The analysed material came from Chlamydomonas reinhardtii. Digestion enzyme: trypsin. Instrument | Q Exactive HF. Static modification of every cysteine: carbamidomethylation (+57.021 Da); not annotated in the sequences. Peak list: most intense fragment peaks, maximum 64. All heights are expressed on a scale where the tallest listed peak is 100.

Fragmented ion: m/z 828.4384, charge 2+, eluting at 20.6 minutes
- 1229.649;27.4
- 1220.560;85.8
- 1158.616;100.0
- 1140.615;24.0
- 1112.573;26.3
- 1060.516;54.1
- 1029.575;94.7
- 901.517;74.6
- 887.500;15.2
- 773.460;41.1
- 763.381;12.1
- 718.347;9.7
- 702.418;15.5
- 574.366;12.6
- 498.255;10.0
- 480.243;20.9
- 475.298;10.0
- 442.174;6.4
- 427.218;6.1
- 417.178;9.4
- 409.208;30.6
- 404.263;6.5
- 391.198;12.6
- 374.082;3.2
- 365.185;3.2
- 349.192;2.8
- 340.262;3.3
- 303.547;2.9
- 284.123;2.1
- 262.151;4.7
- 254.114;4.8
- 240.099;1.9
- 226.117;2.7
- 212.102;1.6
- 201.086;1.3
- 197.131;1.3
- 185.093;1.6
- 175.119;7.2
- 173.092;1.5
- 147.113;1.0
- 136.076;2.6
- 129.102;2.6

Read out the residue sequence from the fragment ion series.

The 2+ precursor at m/z 828.4384 corresponds to a neutral mass of 1654.862 Da.

y-ion series, C-terminus onward, starting at 19.018 (water plus a proton):
y1 175.119: +156.101 = R
y3 404.263: +229.144 = a gap, perhaps K + T
y4 475.298: +71.035 = A
y5 574.366: +99.068 = V
y6 702.418: +128.052 = Q
y7 773.460: +71.042 = A
y8 901.517: +128.057 = Q
y9 1029.575: +128.058 = Q
y10 1158.616: +129.041 = E
y11 1229.649: +71.033 = A
Final y -> MH+: 426.22 = a gap (residues unknown)

b ladder, read from the N-terminal end, beginning with a proton (1.007):
b(n) 427.218: +426.211 = a gap (residues unknown)
b(n) 498.255: +71.037 = A

These singly charged ions give only part of the sequence: [426.211]AEQQAQVA[229.144]R.

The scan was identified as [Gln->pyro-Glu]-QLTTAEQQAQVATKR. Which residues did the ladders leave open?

[Gln->pyro-Glu]-QLTT weighs 426.211, for the gap of 426.211.
TK weighs 229.143, for the gap of 229.144.
Peptide mass: 1654.864 Da (calculated).

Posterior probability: 0.99
Assigned peaks:
173.092 int. TA
175.119 y1
197.131 a2
201.086 int. AE
404.263 y3
409.208 b4-H2O
427.218 b4
475.298 y4
480.243 b5-H2O
498.255 b5
574.366 y5
702.418 y6
773.460 y7
901.517 y8
1029.575 y9
1140.615 y10-H2O
1158.616 y10
1229.649 y11